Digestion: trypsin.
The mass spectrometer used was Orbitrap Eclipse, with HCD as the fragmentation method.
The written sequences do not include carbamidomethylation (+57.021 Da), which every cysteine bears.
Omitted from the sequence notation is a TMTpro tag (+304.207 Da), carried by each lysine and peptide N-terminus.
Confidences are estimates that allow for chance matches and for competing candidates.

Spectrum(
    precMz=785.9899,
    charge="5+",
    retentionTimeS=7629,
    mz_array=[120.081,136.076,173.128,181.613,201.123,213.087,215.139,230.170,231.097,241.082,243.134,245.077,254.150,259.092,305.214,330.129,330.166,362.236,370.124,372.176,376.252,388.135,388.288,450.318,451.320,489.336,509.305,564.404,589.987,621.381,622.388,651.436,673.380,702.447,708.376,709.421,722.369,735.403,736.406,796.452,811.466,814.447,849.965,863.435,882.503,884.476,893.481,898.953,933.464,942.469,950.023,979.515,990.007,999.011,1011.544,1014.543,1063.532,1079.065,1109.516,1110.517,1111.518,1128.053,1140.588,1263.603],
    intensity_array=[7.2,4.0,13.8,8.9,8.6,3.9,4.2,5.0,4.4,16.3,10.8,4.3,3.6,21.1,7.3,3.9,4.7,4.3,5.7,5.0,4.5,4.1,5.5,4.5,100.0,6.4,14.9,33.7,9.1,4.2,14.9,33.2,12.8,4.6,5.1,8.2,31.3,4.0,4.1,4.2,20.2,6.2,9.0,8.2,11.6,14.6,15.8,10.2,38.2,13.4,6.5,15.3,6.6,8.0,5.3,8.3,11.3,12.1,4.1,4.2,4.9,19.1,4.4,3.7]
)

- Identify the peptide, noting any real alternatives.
  GFLSSGGS[+79.9663]PLRPANASLEEMASLEEEACSLK
Confidence: probable
Alternatives: nothing close

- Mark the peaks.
  Imm-F = 120.081, int. LS-CO = 173.128, int. LS = 201.123, int. LE-CO = 215.139, int. EE-CO = 231.097, int. EE-H2O = 241.082, int. LE = 243.134, int. EE = 259.092, intact tag = 305.214, int. EEA = 330.129, int. SLE = 330.166, b1 = 362.236, int. EEE-H2O = 370.124, int. LEE = 372.176, int. EEE = 388.135, y1 = 451.320, b2 = 509.305, y2 = 564.404, b3 = 622.388, y3 = 651.436, b11-H3PO4++ = 673.380, b4 = 709.421, b11++ = 722.369, b5 = 796.452, y4 = 811.466, b14-H3PO4++ = 814.447, b15-H3PO4++ = 849.965, b14++ = 863.435, y5 = 882.503, b16-H3PO4++ = 893.481, b15++ = 898.953, b16-H2O++ = 933.464, b16++ = 942.469, b17-H3PO4++ = 950.023, b8-H3PO4 = 979.515, b17-H2O++ = 990.007, b17++ = 999.011, y6 = 1011.544, b18-H3PO4++ = 1014.543, b18++ = 1063.532, b19-H3PO4++ = 1079.065, b19++ = 1128.053, y7 = 1140.588, b22-H2O++ = 1263.603

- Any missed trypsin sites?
  None were missed.

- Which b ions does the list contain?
  b1, b2, b3, b4, b5, b11, b14, b15, b16, b17, b18 and b19.